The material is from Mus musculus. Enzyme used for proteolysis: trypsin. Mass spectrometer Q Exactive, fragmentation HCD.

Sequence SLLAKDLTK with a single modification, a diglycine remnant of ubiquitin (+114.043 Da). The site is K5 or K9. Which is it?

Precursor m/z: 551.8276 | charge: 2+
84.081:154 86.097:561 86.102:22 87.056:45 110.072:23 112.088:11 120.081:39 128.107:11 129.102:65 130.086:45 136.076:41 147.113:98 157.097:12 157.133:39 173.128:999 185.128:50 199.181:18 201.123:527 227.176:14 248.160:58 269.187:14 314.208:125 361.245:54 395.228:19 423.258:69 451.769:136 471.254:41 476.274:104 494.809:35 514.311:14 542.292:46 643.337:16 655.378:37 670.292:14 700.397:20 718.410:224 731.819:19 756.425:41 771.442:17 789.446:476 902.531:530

The site is K5, and the peptide is written SLLAK[+114.0429]DLTK. Putting the modification on K5 matches y(1) at 147.113, y(2) at 248.160 and y(4) at 476.274; putting it on K9 does not.

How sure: almost certain
Peak annotations: 84.081 [imm K-NH3]; 86.097 [imm L/I]; 129.102 [y(1)-H2O]; 130.086 [y(1)-NH3]; 147.113 [y(1)]; 157.133 [LA-CO internal]; 173.128 [a(2)]; 185.128 [LA internal]; 199.181 [LL-CO internal]; 201.123 [b(2)]; 227.176 [LL internal]; 248.160 [y(2)]; 314.208 [b(3)]; 361.245 [y(3)]; 395.228 [y(6)++]; 451.769 [y(7)++]; 471.254 [K[+114.0429]DL internal]; 476.274 [y(4)]; 542.292 [LAK[+114.0429]D internal]; 700.397 [y(5)-H2O]; 718.410 [y(5)]; 771.442 [y(6)-H2O]; 789.446 [y(6)]; 902.531 [y(7)]